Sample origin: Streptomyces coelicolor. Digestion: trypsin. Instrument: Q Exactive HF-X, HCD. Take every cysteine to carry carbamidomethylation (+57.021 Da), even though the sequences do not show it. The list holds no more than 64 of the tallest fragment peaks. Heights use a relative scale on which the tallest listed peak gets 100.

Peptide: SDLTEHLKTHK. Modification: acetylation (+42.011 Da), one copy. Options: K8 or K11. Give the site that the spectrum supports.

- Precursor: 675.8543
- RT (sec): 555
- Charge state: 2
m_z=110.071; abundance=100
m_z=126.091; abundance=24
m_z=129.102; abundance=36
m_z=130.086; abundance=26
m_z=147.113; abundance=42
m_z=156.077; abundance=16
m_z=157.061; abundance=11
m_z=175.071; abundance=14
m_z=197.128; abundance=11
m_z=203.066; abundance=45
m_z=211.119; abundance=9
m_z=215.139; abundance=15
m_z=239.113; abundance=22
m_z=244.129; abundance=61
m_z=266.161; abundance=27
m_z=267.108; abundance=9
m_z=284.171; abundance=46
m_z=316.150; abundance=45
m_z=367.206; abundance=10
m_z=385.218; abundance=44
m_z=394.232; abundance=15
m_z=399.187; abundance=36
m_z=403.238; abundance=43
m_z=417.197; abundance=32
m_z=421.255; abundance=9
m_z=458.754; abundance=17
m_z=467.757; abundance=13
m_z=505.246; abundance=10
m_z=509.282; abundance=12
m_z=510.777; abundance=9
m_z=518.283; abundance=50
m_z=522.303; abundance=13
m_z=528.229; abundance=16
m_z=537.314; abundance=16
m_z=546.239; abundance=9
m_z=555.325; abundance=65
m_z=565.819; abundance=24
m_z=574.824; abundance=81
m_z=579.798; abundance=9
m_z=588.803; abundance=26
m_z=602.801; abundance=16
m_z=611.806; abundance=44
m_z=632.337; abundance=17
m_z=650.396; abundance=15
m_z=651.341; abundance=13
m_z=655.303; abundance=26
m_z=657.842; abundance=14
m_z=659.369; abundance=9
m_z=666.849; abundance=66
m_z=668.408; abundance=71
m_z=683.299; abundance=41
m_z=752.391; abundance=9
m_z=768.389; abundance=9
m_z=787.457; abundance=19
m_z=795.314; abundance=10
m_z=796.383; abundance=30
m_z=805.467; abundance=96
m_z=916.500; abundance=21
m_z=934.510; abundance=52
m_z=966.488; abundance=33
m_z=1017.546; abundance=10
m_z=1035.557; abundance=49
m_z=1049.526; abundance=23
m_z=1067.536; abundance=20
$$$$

K8 is the modified position, so the peptide reads SDLTEHLK(ac)THK. The assignment to K8 agrees with y1 at 147.113, y2 at 284.171 and y3 at 385.218, while the assignment to K11 does not.

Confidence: 0.99
Assigned peaks: 110.071 is H immonium, 126.091 is K(ac)-NH3 immonium, 129.102 is y1-H2O, 130.086 is y1-NH3, 147.113 is y1, 175.071 is a2, 197.128 is int LT-H2O, 203.066 is b2, 211.119 is int TH-CO, 215.139 is int LT, 239.113 is int TH, 266.161 is y2-H2O, 267.108 is int EH, 284.171 is y2, 316.150 is b3, 367.206 is y3-H2O, 385.218 is y3, 394.232 is y6-H2O++, 399.187 is b4-H2O, 403.238 is y6++, 417.197 is b4, 421.255 is int HLK(ac), 458.754 is y7-H2O++, 467.757 is y7++, 509.282 is y8-H2O++, 518.283 is y8++, 522.303 is int HLK(ac)T, 528.229 is b5-H2O, 537.314 is y4-H2O, 546.239 is b5, 555.325 is y4, 565.819 is y9-H2O++, 574.824 is y9++, 602.801 is b10++, 632.337 is y10++, 650.396 is y5-H2O, 655.303 is a6, 666.849 is parent-H2O++, 668.408 is y5, 683.299 is b6, 768.389 is a7, 787.457 is y6-H2O, 796.383 is b7, 805.467 is y6, 916.500 is y7-H2O, 934.510 is y7, 966.488 is b8, 1017.546 is y8-H2O, 1035.557 is y8, 1049.526 is b9-H2O, 1067.536 is b9